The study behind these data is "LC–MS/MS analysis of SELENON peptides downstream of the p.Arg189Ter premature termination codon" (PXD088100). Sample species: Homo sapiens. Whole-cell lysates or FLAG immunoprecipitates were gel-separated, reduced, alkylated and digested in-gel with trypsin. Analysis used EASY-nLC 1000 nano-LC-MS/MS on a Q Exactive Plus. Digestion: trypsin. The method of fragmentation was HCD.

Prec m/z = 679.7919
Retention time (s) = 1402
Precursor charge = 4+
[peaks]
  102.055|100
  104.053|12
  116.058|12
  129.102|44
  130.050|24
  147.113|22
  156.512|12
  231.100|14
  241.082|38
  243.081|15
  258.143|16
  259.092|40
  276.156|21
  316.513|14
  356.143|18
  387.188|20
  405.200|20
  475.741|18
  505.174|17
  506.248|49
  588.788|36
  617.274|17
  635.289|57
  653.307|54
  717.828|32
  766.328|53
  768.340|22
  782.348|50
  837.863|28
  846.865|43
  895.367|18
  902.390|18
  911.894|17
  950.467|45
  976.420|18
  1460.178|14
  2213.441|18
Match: KAQLENHEPEEEEEEEMETEEK [99%]
Theoretical neutral mass: 2715.1341 Da; Precursor mass error: +1.6 ppm; Matched intensity: 83%; Bonds covered: 13 of 21; Species: Homo sapiens; Precursor neutral mass: 2715.138 Da; Order not fixed by the main ion series: K1-E8, P9-E10
Ions assigned:
102.055	immonium E
104.053	immonium M
129.102	y1-H2O
147.113	y1
231.100	int ET
241.082	int EE-H2O
258.143	y2-H2O
259.092	int EE
276.156	y2
356.143	int EPE
387.188	y3-H2O
405.200	y3
475.741	b8++
506.248	y4
588.788	b10++
617.274	y5-H2O
635.289	y5
653.307	b11++
717.828	b12++
766.328	y6
782.348	b13++
837.863	b14-H2O++
846.865	b14++
895.367	y7
902.390	b15-H2O++
950.467	b8